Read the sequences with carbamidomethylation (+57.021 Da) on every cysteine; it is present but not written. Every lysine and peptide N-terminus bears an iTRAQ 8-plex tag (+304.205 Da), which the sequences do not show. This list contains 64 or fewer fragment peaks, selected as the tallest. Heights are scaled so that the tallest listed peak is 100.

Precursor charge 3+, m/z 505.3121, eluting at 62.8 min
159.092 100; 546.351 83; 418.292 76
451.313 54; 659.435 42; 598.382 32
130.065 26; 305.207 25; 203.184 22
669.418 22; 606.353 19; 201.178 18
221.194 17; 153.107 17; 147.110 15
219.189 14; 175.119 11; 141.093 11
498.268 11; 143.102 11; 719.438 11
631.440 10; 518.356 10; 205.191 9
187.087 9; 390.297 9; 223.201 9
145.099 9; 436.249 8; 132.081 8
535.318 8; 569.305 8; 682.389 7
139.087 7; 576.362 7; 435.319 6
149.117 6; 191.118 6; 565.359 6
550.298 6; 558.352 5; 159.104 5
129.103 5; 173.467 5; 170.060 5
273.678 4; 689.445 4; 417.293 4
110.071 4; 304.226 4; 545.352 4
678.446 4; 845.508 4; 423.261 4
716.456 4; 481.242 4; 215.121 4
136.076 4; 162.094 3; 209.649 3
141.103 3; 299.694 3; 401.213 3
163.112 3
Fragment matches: 451.313 [y1]; 598.382 [y2]; 299.694 [y2(2+)]; 669.418 [y3]; 418.292 [b1]; 546.351 [b2]; 659.435 [b3]; 845.508 [b4]; 390.297 [a1]; 518.356 [a2]; 631.440 [a3]; 159.092 [W immonium]; 305.207 [tag ion]
What it could be: {"LQLWAFK": "very high"}
Modified residues: only the fixed ones; Theoretical neutral mass: 1512.9278 Da; Precursor mass error: -8.8 ppm; Intensity explained: 53%; Bonds covered: 6 of 6; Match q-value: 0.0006; Neutral mass: 1512.914 Da; Order not shown by the fragments: none

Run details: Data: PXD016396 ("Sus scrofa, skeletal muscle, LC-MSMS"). Taxon: Sus scrofa domesticus. Sample conditions: run type: fraction series; strain: Duroc x Landrace x Large White crossbred; material: longissimus dorsi skeletal muscle; multiplexed diets: control (1.31% lysine), lysine deficiency (0.83% lysine), lysine rescue, pooled reference; fraction: 14. Digestion was done with trypsin. The mass spectrometer used was Orbitrap Fusion, with HCD as the fragmentation method.